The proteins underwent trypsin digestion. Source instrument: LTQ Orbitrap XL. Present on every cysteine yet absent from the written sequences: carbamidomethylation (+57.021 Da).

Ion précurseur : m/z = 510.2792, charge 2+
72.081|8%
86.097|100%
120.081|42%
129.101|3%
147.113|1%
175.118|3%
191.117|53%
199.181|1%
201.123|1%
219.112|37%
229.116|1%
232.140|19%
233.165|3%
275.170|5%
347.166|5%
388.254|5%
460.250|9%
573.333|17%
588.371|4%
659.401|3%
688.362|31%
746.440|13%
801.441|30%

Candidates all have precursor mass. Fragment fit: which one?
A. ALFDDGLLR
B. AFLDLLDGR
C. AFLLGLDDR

The answer is B. The b and y ions that match come to 3 for A, 8 for B and 4 for C.

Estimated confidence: very high, 99%
What each peak is:
175.118	y1 +R
232.140	y2 +G
347.166	y3 +D
460.250	y4 +L
573.333	y5 +L
688.362	y6 +D
801.441	y7 +L
219.112	b2 +AF
191.117	a2
201.123	int(LD-28)
229.116	int(LD)
86.097	imm(L/I)
120.081	imm(F)
Probable co-eluting peptide: AGAVNAALLSASILGAK, 3+, precursor 509.63. Ions: y1 147.113, y3 275.170, y4 388.254, y6 588.371, y8 746.440